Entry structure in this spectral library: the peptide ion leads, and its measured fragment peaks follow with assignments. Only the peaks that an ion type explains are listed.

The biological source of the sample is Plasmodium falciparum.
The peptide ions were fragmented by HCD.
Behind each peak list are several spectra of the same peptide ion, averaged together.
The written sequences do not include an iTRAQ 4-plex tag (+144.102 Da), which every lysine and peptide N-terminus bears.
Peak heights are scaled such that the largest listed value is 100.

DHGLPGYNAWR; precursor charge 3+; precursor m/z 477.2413
110.072;54% H immonium
127.087;11% internal-PG-CO
136.076;50% Y immonium
145.109;12% whole tag
155.082;27% internal-PG
158.093;11% y_1-NH3
159.092;29% W immonium
175.119;35% y_1
186.088;4% internal-NA
193.098;5% internal-GY-CO
195.088;7% internal-HG
199.102;44% b_2^2+
221.093;2% internal-GY
227.613;33% b_3^2+
230.130;3% internal-AW-CO
258.124;5% internal-AW
260.137;8% b_1
278.114;5% internal-YN
284.156;6% b_4^2+
308.174;9% internal-HGL
318.146;6% internal-PGY
335.136;6% internal-GYN
344.173;14% y_2-NH3
349.152;4% internal-YNA
361.199;17% y_2
369.201;3% a_2
372.168;3% internal-NAW
379.186;7% b_2-H2O
397.197;16% b_2
406.173;6% internal-GYNA
415.210;4% y_3-NH3
423.699;3% y_7-NH3^2+
432.188;3% internal-PGYN
432.212;16% y_7^2+
432.237;20% y_3
436.208;14% b_3-H2O
454.218;83% b_3
503.227;6% internal-PGYNA
529.253;13% y_4-NH3
539.307;30% a_4
546.280;54% y_4
549.293;5% b_4-H2O
567.303;47% b_4
692.315;3% y_5-NH3
709.343;34% y_5
721.379;5% b_6
749.339;7% y_6-NH3
766.366;100% y_6
846.390;5% y_7-NH3
863.419;49% y_7
Probability: 0.99

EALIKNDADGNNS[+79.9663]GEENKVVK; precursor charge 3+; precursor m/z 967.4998
145.109;42% whole tag
216.099;3% internal-EN-CO
226.084;3% internal-EN-H2O
229.094;6% internal-NN
230.079;5% internal-ND
244.094;8% internal-EN
246.158;13% a_1
274.153;23% b_1
291.216;100% y_1
301.116;7% internal-NDA
317.196;4% a_2
345.191;37% b_2
381.280;7% y_4^2+
387.249;7% internal-KN
390.286;50% y_2
422.283;6% b_5^2+
430.281;25% a_3
438.302;16% y_5^2+
458.276;78% b_3
479.305;5% b_6^2+
486.319;3% internal-NKV
489.355;20% y_3
493.818;6% y_6-H2O^2+
502.278;10% internal-KND
502.824;10% y_6^2+
516.293;3% internal-ENK
536.820;28% b_7^2+
543.366;6% a_4
571.362;20% b_4
572.338;3% b_8^2+
595.857;16% y_8^2+
615.363;8% internal-IKND
629.852;22% b_9^2+
630.363;18% y_9-H3PO4^2+
658.363;4% b_10^2+
687.391;10% y_10-H3PO4^2+
715.383;6% b_11^2+
761.553;7% y_4
772.409;6% b_12^2+
772.921;13% y_12-H3PO4^2+
815.567;3% a_5
843.560;12% b_5
875.598;8% y_5
934.848;18% precursor-H3PO4^3+
957.605;6% b_6
1004.642;5% y_6
1072.632;13% b_7
1116.586;5% y_17-H3PO4^2+
1157.593;3% b_18-H3PO4^2+
1190.711;4% y_8
1258.696;12% b_9
1544.834;4% y_12-H3PO4
Probability: 0.99

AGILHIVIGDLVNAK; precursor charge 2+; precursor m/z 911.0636
110.071;26% H immonium
145.108;24% whole tag
216.146;4% b_1
223.155;8% internal-LH-CO
251.151;18% internal-LH
273.169;12% b_2
286.139;10% internal-IGD
291.216;54% y_1
350.219;6% internal-HIV
358.258;44% a_3
362.253;31% y_2
364.235;7% internal-ILH
385.209;5% internal-VIGD
386.253;91% b_3
421.256;6% internal-GILH
459.268;5% y_3-NH3
463.304;6% internal-LHIV
471.343;14% a_4
476.296;48% y_3
499.337;100% b_4
567.346;8% b_10^2+
575.366;17% y_4
608.401;41% a_5
636.396;100% b_5
661.899;8% y_11^2+
688.448;36% y_5
721.485;12% a_6
749.480;57% b_6
803.481;12% y_6
848.550;38% b_7
860.498;57% y_7
902.065;8% precursor-H2O^2+
902.557;14% precursor-NH3^2+
956.561;5% y_8-NH3
961.633;19% b_8
973.581;44% y_8
1055.625;6% y_9-NH3
1072.651;70% y_9
1133.684;12% b_10
1168.706;5% y_10-NH3
1185.734;33% y_10
1322.794;34% y_11
1435.880;10% y_12
Probability: 0.99